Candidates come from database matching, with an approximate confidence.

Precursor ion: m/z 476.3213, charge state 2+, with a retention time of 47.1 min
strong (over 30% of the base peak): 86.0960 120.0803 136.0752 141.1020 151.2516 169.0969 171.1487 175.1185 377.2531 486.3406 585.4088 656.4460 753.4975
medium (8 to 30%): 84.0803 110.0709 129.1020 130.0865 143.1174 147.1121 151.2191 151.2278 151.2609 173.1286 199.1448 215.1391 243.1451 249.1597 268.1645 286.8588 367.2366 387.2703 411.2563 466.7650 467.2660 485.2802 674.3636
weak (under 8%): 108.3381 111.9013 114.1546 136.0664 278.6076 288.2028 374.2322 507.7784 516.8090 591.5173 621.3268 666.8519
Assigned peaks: 753.4975 y7, 377.2531 y7++, 585.4088 y5, 86.0960 imm. L/I, 171.1487 a2, 656.4460 y6, 169.0969 internal PA, 486.3406 y4, 175.1185 y1, 141.1020 internal PA-CO, 199.1448 b2, 387.2703 y3, 268.1645 internal VPA, 367.2366 b4, 288.2028 y2
Ranked matches: {"VVPAVVVLR": 0.99}
Modifications: none; Formula: C45H82N12O10; Calculated monoisotopic mass: 950.6277 Da; Mass error: +0.4 ppm; Explained intensity: 58%; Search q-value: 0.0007; Stretches of unproven order: none

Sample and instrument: The material is from Arabidopsis thaliana. The proteins had been digested by trypsin. The peptide ions were fragmented by HCD; the mass spectrometer was Orbitrap Eclipse.